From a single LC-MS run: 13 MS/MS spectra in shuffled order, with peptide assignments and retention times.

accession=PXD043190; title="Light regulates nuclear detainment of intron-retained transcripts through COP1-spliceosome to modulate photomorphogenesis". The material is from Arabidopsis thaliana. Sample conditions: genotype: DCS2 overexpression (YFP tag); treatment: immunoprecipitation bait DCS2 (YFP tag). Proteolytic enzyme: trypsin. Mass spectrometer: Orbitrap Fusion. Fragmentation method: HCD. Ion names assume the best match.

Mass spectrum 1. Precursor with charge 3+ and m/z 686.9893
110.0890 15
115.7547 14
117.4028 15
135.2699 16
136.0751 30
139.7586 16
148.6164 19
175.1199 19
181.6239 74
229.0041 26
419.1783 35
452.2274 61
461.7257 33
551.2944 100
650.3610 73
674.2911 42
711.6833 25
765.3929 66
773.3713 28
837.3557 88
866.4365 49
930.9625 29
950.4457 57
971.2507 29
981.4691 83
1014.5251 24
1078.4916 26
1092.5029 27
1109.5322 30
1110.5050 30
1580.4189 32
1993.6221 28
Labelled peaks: y(1) at 175.1199, y(3) at 452.2274, y(4) at 551.2944, y(5) at 650.3610, y(6) at 765.3929, y(7) at 866.4365, y(8) at 981.4691, y(9) at 1109.5322, b(6) at 674.2911, b(7) at 837.3557, b(7)++ at 419.1783, b(8) at 950.4457, b(9) at 1078.4916, y(9)-NH3 at 1092.5029, immonium Y at 136.0751
Top candidate: SM(+15.99)GRPEYLQDTDVVYNR
Certainty: 0.99
Competing matches: -
Eluted at 57.3 min

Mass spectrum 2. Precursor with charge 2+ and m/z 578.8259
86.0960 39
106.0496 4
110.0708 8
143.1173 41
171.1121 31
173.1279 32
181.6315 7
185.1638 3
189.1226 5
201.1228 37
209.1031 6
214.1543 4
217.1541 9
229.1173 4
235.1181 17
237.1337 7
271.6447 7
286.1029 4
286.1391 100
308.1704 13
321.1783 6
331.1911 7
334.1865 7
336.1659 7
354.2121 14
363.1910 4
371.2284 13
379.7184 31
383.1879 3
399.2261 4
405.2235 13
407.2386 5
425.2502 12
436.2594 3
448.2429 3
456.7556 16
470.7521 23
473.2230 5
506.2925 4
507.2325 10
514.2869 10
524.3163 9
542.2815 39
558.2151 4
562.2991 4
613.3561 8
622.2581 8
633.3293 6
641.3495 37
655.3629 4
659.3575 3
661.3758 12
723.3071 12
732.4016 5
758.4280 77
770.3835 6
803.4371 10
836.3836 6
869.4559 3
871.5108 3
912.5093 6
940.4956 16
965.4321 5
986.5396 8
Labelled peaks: y(2) at 217.1541, y(3) at 354.2121, y(4) at 425.2502, y(5) at 524.3163, y(6) at 661.3758, y(6)++ at 331.1911, y(7) at 758.4280, y(7)++ at 379.7184, y(8) at 871.5108, y(8)++ at 436.2594, y(9) at 986.5396, b(2) at 171.1121, b(3) at 286.1391, b(4) at 399.2261, b(6) at 633.3293, b(7) at 732.4016, b(8) at 803.4371, b(9) at 940.4956, b(9)++ at 470.7521, y(4)-H2O at 407.2386, a(2) at 143.1173, a(4) at 371.2284, int(LD-CO) at 201.1228, int(AH) at 209.1031, int(LD) at 229.1173, int(PH) at 235.1181, int(HV) at 237.1337, int(HVA) at 308.1704, int(PHV) at 334.1865, int(PHVA) at 405.2235, int(PHVAH) at 542.2815, int(PHVAHV) at 641.3495, immonium L/I at 86.0960, immonium H at 110.0708
Top candidate: GLDIPHVAHVV
Certainty: 0.99
Competing matches: -
Eluted at 72.2 min

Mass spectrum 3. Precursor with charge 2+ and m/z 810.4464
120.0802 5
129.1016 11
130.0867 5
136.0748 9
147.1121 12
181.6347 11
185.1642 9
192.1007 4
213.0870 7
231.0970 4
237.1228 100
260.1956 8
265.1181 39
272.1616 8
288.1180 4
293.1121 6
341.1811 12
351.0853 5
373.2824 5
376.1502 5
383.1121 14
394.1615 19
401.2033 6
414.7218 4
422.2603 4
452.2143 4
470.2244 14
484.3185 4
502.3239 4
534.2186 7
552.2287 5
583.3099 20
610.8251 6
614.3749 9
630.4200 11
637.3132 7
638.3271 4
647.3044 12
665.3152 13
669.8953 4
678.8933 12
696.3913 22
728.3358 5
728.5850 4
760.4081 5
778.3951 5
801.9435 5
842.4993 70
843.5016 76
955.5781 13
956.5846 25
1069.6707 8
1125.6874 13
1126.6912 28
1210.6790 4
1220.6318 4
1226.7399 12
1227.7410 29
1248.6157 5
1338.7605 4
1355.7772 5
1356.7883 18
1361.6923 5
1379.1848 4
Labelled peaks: y(1) at 147.1121, y(2) at 260.1956, y(3) at 373.2824, y(4) at 502.3239, y(5) at 630.4200, y(7) at 842.4993, y(8) at 955.5781, y(10) at 1125.6874, y(11) at 1226.7399, y(12) at 1355.7772, b(2) at 265.1181, b(3) at 394.1615, b(5) at 552.2287, b(6) at 665.3152, b(7) at 778.3951, y(1)-H2O at 129.1016, y(1)-NH3 at 130.0867, y(4)-H2O at 484.3185, y(12)-NH3 at 1338.7605, b(3)-H2O at 376.1502, b(5)-H2O at 534.2186, b(6)-H2O at 647.3044, a(2) at 237.1228, p-NH3++ at 801.9435, int(PD) at 213.0870, int(ET) at 231.0970, int(TGL) at 272.1616, int(ETG) at 288.1180, int(YE) at 293.1121, int(PDK) at 341.1811, int(ETGL) at 401.2033, int(PDKE) at 470.2244, int(PDKEI) at 583.3099, int(PDKEIL) at 696.3913, immonium Y at 136.0748, y(7) isotope at 843.5016
Top candidate: TYETGLIPDKEILK
Certainty: 0.99
Competing matches: -
Eluted at 74.1 min

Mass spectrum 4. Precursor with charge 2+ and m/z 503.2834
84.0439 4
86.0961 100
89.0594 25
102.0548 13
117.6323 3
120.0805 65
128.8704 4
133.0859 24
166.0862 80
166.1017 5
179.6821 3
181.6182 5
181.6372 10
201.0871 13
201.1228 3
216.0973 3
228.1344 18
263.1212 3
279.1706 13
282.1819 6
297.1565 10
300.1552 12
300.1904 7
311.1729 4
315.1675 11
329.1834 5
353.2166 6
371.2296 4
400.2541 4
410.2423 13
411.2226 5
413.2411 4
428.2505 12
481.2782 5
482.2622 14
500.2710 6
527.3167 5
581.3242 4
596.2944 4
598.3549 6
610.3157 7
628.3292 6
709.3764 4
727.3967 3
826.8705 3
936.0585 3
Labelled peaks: y(1) at 166.0862, y(2) at 279.1706, b(2) at 228.1344, b(3) at 315.1675, b(4) at 428.2505, b(5) at 527.3167, b(6) at 598.3549, b(7) at 727.3967, b(3)-H2O at 297.1565, b(4)-H2O at 410.2423, b(4)-NH3 at 411.2226, b(6)-NH3 at 581.3242, a(4) at 400.2541, int(AE) at 201.0871, int(SI) at 201.1228, int(QS) at 216.0973, int(SIV-H2O) at 282.1819, int(VAE) at 300.1552, int(SIV) at 300.1904, int(QSI-H2O) at 311.1729, int(QSI) at 329.1834, int(SIVA) at 371.2296, int(IVAE) at 413.2411, immonium E-H2O at 84.0439, immonium L/I at 86.0961, immonium E at 102.0548, immonium F at 120.0805
Top candidate: VQSIVAEIF
Certainty: 0.99
Competing matches: -
Eluted at 109.3 min

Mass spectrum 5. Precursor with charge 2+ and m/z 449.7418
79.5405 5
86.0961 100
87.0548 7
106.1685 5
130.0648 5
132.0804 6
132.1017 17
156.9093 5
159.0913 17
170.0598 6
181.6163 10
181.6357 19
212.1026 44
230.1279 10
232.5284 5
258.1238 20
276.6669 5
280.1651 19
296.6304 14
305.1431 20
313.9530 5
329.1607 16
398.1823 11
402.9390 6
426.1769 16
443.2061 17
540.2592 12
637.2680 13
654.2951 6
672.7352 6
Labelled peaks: y(1) at 132.1017, b(2) at 258.1238, b(3) at 329.1607, b(4) at 443.2061, b(5) at 540.2592, b(6) at 654.2951, b(4)-NH3 at 426.1769, b(6)-NH3 at 637.2680, a(2) at 230.1279, int(NP) at 212.1026, immonium L/I at 86.0961, immonium N at 87.0548, immonium W at 159.0913
Top candidate: WAANPNIL
Certainty: 0.99
Competing matches: -
Eluted at 84.3 min

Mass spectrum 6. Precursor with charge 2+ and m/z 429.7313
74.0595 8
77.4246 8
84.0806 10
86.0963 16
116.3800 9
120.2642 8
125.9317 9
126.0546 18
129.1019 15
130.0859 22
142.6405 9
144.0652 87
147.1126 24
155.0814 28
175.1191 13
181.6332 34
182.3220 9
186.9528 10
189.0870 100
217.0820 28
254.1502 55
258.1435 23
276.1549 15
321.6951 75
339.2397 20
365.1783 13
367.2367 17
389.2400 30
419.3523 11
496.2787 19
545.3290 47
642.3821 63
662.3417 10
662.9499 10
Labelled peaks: y(1) at 147.1126, y(2) at 276.1549, y(3) at 389.2400, y(5) at 545.3290, y(6) at 642.3821, y(6)++ at 321.6951, b(2) at 217.0820, y(1)-H2O at 129.1019, y(1)-NH3 at 130.0859, y(2)-H2O at 258.1435, a(2) at 189.0870, int(PG) at 155.0814, int(PGV) at 254.1502, int(PGVI) at 367.2367, int(PGVIE) at 496.2787, immonium T at 74.0595, immonium K-NH3 at 84.0806, immonium L/I at 86.0963
Top candidate: DTPGVIEK
Certainty: 0.99
Competing matches: -
Eluted at 24.6 min

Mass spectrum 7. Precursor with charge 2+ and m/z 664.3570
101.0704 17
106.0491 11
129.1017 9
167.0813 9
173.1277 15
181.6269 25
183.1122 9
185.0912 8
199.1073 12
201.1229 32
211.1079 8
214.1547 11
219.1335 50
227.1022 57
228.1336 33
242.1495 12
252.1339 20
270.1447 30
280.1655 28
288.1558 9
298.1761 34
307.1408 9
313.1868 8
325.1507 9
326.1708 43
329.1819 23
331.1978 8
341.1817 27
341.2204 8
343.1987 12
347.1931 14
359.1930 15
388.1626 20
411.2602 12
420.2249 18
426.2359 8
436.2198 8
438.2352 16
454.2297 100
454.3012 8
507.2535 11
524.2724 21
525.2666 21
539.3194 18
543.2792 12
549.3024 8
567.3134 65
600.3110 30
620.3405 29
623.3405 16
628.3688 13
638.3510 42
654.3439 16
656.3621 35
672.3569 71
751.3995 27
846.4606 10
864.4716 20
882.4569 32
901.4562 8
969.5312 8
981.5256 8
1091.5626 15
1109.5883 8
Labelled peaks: y(1) at 106.0491, y(2) at 219.1335, y(3) at 347.1931, y(6) at 672.3569, y(9) at 969.5312, b(2) at 201.1229, b(3) at 288.1558, b(4) at 359.1930, b(6) at 543.2792, b(7) at 656.3621, b(9) at 882.4569, b(10) at 981.5256, b(11) at 1109.5883, y(3)-H2O at 329.1819, y(6)-H2O at 654.3439, b(2)-H2O at 183.1122, b(3)-H2O at 270.1447, b(4)-H2O at 341.1817, b(5)-H2O at 438.2352, b(6)-H2O at 525.2666, b(7)-H2O at 638.3510, a(2) at 173.1277, a(4) at 331.1978, a(7) at 628.3688, int(PSL-H2O) at 280.1655, int(PSL) at 298.1761, int(PEV) at 326.1708, int(VQL) at 341.2204, int(PEVQ) at 454.2297, int(PSLPE) at 524.2724, int(PEVQL) at 567.3134, int(PSLPEV) at 623.3405, immonium Q at 101.0704
Top candidate: LSSAPSLPEVQLS
Certainty: 0.99
Competing matches: -
Eluted at 92.5 min

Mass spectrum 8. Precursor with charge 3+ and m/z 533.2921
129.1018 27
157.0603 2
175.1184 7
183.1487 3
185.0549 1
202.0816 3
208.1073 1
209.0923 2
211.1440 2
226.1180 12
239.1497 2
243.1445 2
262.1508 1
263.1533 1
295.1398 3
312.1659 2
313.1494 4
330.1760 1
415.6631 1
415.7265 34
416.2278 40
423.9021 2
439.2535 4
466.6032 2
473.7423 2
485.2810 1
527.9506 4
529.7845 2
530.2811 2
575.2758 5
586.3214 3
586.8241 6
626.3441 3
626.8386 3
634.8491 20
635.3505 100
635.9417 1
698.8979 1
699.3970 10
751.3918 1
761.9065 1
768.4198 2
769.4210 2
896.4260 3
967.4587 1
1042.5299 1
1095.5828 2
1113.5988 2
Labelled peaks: y(1) at 175.1184, y(5) at 575.2758, y(7)++ at 415.7265, y(9)++ at 529.7845, y(10)++ at 586.3214, y(11)++ at 634.8491, y(12)++ at 698.8979, b(2) at 202.0816, b(3) at 330.1760, b(7) at 768.4198, b(2)-NH3 at 185.0549, b(3)-H2O at 312.1659, b(3)-NH3 at 313.1494, b(7)-NH3 at 751.3918, int(PLLD) at 439.2535, y(9)++ isotope at 530.2811
Top candidate: SNKPLLDVRPSSER
Certainty: 0.99
Competing matches: -
Eluted at 31.9 min

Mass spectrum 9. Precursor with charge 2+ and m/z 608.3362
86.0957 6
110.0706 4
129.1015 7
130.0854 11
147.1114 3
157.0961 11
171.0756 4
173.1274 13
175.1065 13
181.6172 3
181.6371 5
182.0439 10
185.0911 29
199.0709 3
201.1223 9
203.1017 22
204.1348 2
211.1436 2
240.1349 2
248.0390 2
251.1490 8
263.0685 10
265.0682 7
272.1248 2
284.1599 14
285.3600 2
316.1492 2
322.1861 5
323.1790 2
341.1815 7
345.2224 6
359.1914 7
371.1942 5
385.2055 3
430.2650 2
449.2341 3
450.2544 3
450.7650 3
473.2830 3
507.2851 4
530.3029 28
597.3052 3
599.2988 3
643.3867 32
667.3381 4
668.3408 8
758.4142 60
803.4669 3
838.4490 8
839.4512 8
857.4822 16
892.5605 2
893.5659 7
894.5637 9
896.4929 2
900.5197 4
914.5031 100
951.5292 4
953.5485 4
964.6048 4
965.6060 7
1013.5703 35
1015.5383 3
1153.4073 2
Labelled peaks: y(3) at 345.2224, y(4) at 473.2830, y(5) at 530.3029, y(6) at 643.3867, y(7) at 758.4142, y(8) at 857.4822, y(9) at 914.5031, y(10) at 1013.5703, y(10)++ at 507.2851, b(2) at 203.1017, b(4) at 359.1914, y(7)-NH3++ at 371.1942, y(9)-H2O at 896.4929, b(2)-H2O at 185.0911, b(3)-H2O at 284.1599, b(4)-H2O at 341.1815, a(2) at 175.1065, int(VG-CO) at 129.1015, int(VG) at 157.0961, int(TV-CO) at 173.1274, int(TV) at 201.1223, int(GVD) at 272.1248, int(GVDL) at 385.2055, immonium L/I at 86.0957
Top candidate: TTVGVDLGQGLR
Certainty: 0.99
Competing matches: -
Eluted at 65.2 min

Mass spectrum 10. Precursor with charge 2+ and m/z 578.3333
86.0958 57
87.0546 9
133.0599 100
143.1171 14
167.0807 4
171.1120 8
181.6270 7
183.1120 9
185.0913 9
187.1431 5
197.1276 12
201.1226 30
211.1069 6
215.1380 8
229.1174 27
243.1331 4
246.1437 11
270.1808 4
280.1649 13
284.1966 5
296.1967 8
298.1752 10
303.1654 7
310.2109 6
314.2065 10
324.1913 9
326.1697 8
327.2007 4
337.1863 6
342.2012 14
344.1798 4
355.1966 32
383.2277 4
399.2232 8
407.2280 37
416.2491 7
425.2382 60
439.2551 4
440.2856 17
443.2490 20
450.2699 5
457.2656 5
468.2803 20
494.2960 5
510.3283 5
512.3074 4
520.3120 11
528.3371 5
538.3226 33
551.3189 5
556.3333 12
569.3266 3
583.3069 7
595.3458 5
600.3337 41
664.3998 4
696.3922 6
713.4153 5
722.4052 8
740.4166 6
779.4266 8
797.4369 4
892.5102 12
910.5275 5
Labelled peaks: y(1) at 133.0599, y(2) at 246.1437, y(3) at 303.1654, y(4) at 416.2491, y(6) at 600.3337, y(7) at 713.4153, b(2) at 229.1174, b(3) at 342.2012, b(4) at 443.2490, b(5) at 556.3333, b(7) at 740.4166, b(9) at 910.5275, y(4)-NH3 at 399.2232, y(6)-NH3 at 583.3069, y(7)-NH3 at 696.3922, y(8)-NH3 at 797.4369, b(2)-H2O at 211.1069, b(3)-H2O at 324.1913, b(4)-H2O at 425.2382, b(5)-H2O at 538.3226, b(7)-H2O at 722.4052, b(9)-H2O at 892.5102, a(2) at 201.1226, a(3) at 314.2065, a(5) at 528.3371, p-H2O++ at 569.3266, int(IG-CO) at 143.1171, int(PS-H2O) at 167.0807, int(IG) at 171.1120, int(PS) at 185.0913, int(LT-CO) at 187.1431, int(LT-H2O) at 197.1276, int(LT) at 215.1380, int(LPS-H2O) at 280.1649, int(IGI) at 284.1966, int(LPS) at 298.1752, int(PSIG) at 355.1966, int(PSIGI) at 468.2803, immonium L/I at 86.0958, immonium N at 87.0546
Top candidate: EVLTLPSIGIN
Certainty: 0.99
Competing matches: -
Eluted at 107.4 min

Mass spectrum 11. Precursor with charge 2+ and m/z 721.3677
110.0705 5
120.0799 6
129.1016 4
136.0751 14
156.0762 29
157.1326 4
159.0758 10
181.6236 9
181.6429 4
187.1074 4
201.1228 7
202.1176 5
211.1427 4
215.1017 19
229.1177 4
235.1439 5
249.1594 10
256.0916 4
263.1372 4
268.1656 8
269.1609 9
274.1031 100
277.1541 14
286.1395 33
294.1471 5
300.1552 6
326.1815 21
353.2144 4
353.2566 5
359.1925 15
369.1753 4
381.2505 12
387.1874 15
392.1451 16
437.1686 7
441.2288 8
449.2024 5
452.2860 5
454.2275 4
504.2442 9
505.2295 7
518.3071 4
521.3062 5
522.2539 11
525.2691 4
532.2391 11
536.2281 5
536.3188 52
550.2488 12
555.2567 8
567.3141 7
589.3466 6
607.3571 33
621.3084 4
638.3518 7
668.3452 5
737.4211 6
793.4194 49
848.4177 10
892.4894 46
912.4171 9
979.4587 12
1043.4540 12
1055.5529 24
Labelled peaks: y(1) at 156.0762, y(2) at 269.1609, y(3) at 326.1815, y(5) at 536.3188, y(6) at 607.3571, y(8) at 793.4194, y(9) at 892.4894, y(10) at 1055.5529, b(2) at 159.0758, b(3) at 274.1031, b(4) at 387.1874, b(5) at 550.2488, b(3)-H2O at 256.0916, b(4)-H2O at 369.1753, b(5)-H2O at 532.2391, a(4) at 359.1925, a(5) at 522.2539, int(DL-CO) at 201.1228, int(PL) at 211.1427, int(DL) at 229.1177, int(YV-CO) at 235.1439, int(LY-CO) at 249.1594, int(YV) at 263.1372, int(PLG) at 268.1656, int(LY) at 277.1541, int(GDL) at 286.1395, int(PLGL) at 381.2505, int(GDLY) at 449.2024, immonium H at 110.0705, immonium Y at 136.0751
Top candidate: TGDLYVADAPLGLH
Certainty: 0.99
Competing matches: -
Eluted at 88.3 min

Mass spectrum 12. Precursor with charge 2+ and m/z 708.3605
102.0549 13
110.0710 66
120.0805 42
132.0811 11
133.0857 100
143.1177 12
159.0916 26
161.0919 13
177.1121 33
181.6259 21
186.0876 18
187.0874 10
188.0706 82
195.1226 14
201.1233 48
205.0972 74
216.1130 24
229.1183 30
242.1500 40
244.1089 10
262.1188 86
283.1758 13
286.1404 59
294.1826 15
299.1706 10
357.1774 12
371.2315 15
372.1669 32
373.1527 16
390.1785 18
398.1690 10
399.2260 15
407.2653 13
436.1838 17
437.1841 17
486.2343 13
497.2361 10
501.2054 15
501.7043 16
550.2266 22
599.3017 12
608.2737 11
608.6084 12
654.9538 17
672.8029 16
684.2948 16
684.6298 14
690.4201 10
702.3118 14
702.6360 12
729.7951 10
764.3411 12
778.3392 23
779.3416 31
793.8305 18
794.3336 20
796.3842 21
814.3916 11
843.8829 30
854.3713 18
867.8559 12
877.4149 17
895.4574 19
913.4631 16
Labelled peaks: y(1) at 205.0972, y(2) at 262.1188, y(3) at 390.1785, b(2) at 229.1183, b(3) at 286.1404, b(4) at 399.2260, b(6) at 599.3017, b(8) at 814.3916, b(9) at 913.4631, y(1)-H2O at 187.0874, y(2)-H2O at 244.1089, y(3)-H2O at 372.1669, y(3)-NH3 at 373.1527, y(4)-NH3 at 486.2343, b(8)-H2O at 796.3842, b(9)-H2O at 895.4574, a(2) at 201.1233, a(4) at 371.2315, int(GIA) at 242.1500, int(LQG) at 299.1706, immonium E at 102.0549, immonium W at 159.0916
Top candidate: DLGIAENTVLQGW
Certainty: 0.99
Competing matches: -
Eluted at 112.5 min

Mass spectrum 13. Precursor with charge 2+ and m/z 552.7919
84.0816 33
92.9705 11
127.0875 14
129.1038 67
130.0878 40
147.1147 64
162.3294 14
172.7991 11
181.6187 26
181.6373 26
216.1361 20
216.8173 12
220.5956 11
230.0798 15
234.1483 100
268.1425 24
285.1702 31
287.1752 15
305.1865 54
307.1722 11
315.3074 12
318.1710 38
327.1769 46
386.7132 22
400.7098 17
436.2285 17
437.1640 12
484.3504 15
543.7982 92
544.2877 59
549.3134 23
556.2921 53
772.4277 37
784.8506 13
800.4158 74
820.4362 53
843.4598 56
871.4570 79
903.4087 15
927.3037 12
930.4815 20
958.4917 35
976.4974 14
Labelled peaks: y(1) at 147.1147, y(2) at 234.1483, y(3) at 305.1865, y(5) at 549.3134, y(8) at 820.4362, b(2) at 285.1702, b(5) at 556.2921, b(6)++ at 327.1769, b(7) at 800.4158, b(7)++ at 400.7098, b(8) at 871.4570, b(8)++ at 436.2285, b(9) at 958.4917, y(1)-H2O at 129.1038, y(1)-NH3 at 130.0878, y(2)-H2O at 216.1361, y(3)-H2O at 287.1752, b(2)-NH3 at 268.1425, b(6)-H2O++ at 318.1710, a(8) at 843.4598, p-H2O++ at 543.7982, p-NH3++ at 544.2877, immonium K-NH3 at 84.0816
Top candidate: QRPSSPFASK
Certainty: 0.99
Competing matches: -
Eluted at 20.7 min